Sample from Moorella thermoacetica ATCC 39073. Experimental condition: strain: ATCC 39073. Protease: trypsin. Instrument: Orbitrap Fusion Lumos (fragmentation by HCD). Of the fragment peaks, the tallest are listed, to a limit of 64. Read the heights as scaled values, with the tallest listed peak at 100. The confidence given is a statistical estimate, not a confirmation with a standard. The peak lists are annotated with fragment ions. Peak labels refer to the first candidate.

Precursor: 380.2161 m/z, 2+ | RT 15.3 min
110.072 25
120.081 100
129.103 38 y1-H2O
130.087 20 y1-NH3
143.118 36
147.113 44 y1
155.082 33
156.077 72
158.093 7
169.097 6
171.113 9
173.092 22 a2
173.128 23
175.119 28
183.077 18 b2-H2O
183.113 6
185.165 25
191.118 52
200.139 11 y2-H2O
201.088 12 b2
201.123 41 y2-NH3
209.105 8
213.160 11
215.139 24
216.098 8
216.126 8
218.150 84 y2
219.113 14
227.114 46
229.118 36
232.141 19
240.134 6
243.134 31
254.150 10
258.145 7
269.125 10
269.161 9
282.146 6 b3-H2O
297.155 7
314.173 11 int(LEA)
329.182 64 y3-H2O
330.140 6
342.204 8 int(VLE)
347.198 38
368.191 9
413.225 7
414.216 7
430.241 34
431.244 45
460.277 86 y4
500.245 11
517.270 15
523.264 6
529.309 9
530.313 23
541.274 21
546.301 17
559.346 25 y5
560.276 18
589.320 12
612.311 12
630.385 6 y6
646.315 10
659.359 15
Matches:
* EAVLEAK, probability 99%
Precursor error: +0.3 ppm
Share of listed intensity explained: 33%
Bonds covered: 5 of 6
Residues the ladder does not order: L4-E5